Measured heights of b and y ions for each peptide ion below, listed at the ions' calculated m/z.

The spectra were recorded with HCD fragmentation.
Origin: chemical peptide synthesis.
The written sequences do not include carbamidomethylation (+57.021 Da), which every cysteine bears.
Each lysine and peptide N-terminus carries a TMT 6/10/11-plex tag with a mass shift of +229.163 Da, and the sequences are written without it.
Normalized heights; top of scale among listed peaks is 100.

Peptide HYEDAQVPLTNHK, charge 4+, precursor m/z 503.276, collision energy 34
469.785;100 (y6^2+)
387.685;61 (b4^2+)
367.229;42 (b1)
376.276;25 (y1)
423.203;23 (b5^2+)
487.232;22 (b6^2+)
364.716;19 (y4^2+)
513.335;17 (y2)
519.319;17 (y7^2+)
330.171;15 (b3^2+)
845.399;13 (b5)
257.171;12 (y2^2+)
774.362;12 (b4)
421.258;11 (y5^2+)
530.292;11 (b2)
627.378;10 (y3)
938.562;10 (y6)
313.526;9 (y6^3+)
728.425;9 (y4)
973.458;9 (b6)
314.192;6 (y3^2+)
659.335;6 (b3)
265.650;5 (b2^2+)
536.767;4 (b7^2+)
676.380;4 (y10^2+)
841.509;3 (y5)
184.118;2 (b1^2+)
583.348;1 (y8^2+)
1072.526;1 (b7)

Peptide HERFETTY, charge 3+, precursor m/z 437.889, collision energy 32
464.746;100 (b5^2+)
182.081;85 (y1)
515.269;64 (b6^2+)
565.793;34 (b7^2+)
326.690;20 (b3^2+)
496.272;12 (b2)
283.129;9 (y2)
367.229;9 (b1)
400.224;9 (b4^2+)
184.118;3 (b1^2+)
1029.531;2 (b6)

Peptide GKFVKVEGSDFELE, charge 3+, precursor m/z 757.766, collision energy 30
1006.077;100 (b12^2+)
261.145;74 (y2)
148.060;48 (y1)
868.021;30 (b10^2+)
738.481;22 (b7^2+)
941.556;22 (b11^2+)
624.426;13 (b5^2+)
673.960;13 (b6^2+)
1062.619;9 (b13^2+)
445.797;4 (b4^2+)
810.508;4 (b9^2+)

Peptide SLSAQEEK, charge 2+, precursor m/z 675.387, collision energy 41
317.202;100 (b1)
376.276;96 (y1)
716.414;81 (b5)
430.286;76 (b2)
517.318;73 (b3)
634.361;61 (y3)
920.489;58 (y6)
505.318;29 (y2)
845.457;28 (b6)
1033.573;25 (y7)
588.355;22 (b4)
833.457;19 (y5)

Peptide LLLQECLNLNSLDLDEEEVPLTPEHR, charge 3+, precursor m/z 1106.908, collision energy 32
849.458;100 (y7)
538.273;42 (y4)
826.524;19 (b5)
1213.681;19 (b8)
1099.638;17 (b7)
697.481;15 (b4)
639.321;14 (y5)
948.526;14 (y8)
569.422;12 (b3)
986.554;12 (b6)
1326.765;12 (b9)
175.119;11 (y1)
1077.569;10 (y9)
312.178;8 (y2)
425.233;8 (y7^2+)
343.254;7 (b1)
1450.681;7 (y12)
456.338;6 (b2)
1206.611;6 (y10)
1440.808;6 (b10)

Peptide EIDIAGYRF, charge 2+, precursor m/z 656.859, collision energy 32
587.324;100 (b3)
726.393;80 (y6)
828.466;42 (b6)
574.319;29 (b8^2+)
771.445;29 (b5)
359.213;22 (b1)
954.504;22 (y8)
700.408;21 (b4)
991.530;14 (b7)
472.297;12 (b2)
841.420;11 (y7)
613.309;7 (y5)
166.086;6 (y1)
322.187;4 (y2)
542.272;4 (y4)
485.251;2 (y3)